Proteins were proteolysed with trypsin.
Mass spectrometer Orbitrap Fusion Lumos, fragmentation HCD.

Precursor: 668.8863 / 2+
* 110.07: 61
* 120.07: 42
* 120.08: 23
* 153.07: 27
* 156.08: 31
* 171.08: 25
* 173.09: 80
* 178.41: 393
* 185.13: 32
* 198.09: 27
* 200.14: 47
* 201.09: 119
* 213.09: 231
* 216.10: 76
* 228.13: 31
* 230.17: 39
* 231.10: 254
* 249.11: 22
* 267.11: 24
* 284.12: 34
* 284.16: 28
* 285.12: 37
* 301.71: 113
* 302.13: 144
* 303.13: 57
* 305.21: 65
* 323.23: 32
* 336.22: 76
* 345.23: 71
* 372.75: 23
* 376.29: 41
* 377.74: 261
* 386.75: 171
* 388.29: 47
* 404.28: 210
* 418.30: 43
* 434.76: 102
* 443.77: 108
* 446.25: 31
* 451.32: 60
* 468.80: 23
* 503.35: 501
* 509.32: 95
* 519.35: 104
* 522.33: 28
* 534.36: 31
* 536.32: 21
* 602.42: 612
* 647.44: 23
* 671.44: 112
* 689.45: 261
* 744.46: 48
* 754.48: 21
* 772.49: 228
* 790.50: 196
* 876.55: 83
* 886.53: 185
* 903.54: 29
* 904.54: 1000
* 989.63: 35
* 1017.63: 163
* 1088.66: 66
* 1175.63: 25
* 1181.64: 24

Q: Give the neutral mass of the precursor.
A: Mass (neutral) 1335.758 Da, computed as (m/z − 1.00728) × 2.

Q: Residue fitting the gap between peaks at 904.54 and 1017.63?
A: The observed gap, 113.09, agrees with the residue mass of leucine or isoleucine (L/I), 113.08.

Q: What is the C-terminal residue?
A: Threonine, T.

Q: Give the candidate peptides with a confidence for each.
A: [+304.2071]-VVVSTNIAET, 99%

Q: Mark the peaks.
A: 120.07 = y(1), 173.09 = int. AE-CO, 185.13 = int. IA, 198.09 = int. TN-H2O, 200.14 = int. NI-CO, 201.09 = int. AE, 216.10 = int. TN, 228.13 = int. NI, 231.10 = y(2)-H2O, 249.11 = y(2), 285.12 = int. STN-H2O, 302.13 = y(3)-H2O, 303.13 = int. STN, 305.21 = intact tag, 376.29 = a(1), 404.28 = b(1), 503.35 = b(2), 602.42 = b(3), 671.44 = b(4)-H2O, 689.45 = b(4), 772.49 = b(5)-H2O, 790.50 = b(5), 876.55 = a(6), 886.53 = b(6)-H2O, 904.54 = b(6), 989.63 = a(7), 1017.63 = b(7), 1088.66 = b(8)